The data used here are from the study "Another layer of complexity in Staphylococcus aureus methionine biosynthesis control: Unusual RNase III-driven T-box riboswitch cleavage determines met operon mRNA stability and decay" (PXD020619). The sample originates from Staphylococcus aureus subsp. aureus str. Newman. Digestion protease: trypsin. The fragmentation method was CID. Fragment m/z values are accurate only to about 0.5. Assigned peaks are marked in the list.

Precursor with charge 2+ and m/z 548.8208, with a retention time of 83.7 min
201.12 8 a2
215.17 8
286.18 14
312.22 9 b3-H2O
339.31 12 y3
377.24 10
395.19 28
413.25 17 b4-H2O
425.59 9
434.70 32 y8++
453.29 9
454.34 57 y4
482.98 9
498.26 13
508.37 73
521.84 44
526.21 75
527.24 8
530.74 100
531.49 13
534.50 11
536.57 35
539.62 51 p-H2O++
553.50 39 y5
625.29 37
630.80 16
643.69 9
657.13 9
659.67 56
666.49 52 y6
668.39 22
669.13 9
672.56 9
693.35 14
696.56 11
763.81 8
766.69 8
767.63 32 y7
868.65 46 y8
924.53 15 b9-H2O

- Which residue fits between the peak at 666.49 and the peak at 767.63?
  It works out to 101.14, which fits threonine (T) (residue mass 101.05).

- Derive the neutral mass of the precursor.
  From (m/z − 1.00728) × 2 we get 1095.627 Da.

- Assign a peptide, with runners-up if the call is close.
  {"EVTTIVDAIK[+8.0142]": "99%"}